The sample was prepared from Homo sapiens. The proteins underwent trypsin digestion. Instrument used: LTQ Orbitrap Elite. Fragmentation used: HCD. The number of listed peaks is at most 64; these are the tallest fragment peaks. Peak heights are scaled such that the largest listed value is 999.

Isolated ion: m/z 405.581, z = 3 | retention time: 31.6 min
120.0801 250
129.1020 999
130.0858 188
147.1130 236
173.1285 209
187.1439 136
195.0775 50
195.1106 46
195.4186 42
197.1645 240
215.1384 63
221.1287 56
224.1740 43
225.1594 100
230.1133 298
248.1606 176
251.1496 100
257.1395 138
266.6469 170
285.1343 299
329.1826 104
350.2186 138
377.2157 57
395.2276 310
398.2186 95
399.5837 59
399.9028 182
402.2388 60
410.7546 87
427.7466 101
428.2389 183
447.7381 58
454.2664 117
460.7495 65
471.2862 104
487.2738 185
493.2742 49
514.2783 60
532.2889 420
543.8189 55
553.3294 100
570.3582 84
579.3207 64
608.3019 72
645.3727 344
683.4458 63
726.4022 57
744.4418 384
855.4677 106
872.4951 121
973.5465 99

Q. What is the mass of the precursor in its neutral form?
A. A neutral mass of 1213.721 Da follows from (m/z − 1.00728) × 3.

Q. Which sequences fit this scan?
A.
- KITQVLHFTK, 0.99

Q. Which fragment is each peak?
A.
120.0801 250 F immonium
129.1020 999 y1-H2O+
130.0858 188 y1-NH3+
147.1130 236 y1+
173.1285 209 ?
187.1439 136 int. IT-CO
195.0775 50 ?
195.1106 46 ?
195.4186 42 ?
197.1645 240 ?
215.1384 63 int. IT
221.1287 56 ?
224.1740 43 b2-H2O+
225.1594 100 b2-NH3+
230.1133 298 int. TQ
248.1606 176 y2+
251.1496 100 int. LH
257.1395 138 int. HF-CO
266.6469 170 y4++
285.1343 299 int. HF
329.1826 104 int. TQV
350.2186 138 int. VLH
377.2157 57 y3-H2O+
395.2276 310 y3+
398.2186 95 int. LHF
399.5837 59 ?
399.9028 182 prec-NH3+++
402.2388 60 b7-NH3++
410.7546 87 b7++
427.7466 101 y7-H2O++
428.2389 183 y7-NH3++
447.7381 58 ?
454.2664 117 b4-NH3+
460.7495 65 ?
471.2862 104 b4+
487.2738 185 y8++
493.2742 49 ?
514.2783 60 y4-H2O+
532.2889 420 y4+
543.8189 55 y9++
553.3294 100 b5-NH3+
570.3582 84 b5+
579.3207 64 ?
608.3019 72 ?
645.3727 344 y5+
683.4458 63 b6+
726.4022 57 ?
744.4418 384 y6+
855.4677 106 y7-NH3+
872.4951 121 y7+
973.5465 99 y8+

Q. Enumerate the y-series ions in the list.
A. y1, y2, y3, y4, y5, y6, y7, y8 and y9.

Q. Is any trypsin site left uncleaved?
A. The count is 1, after K1.

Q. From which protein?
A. Complement C4-A (C4A, P0C0L4), residues 1646 to 1655; the same sequence is also encoded elsewhere (other genes: 1).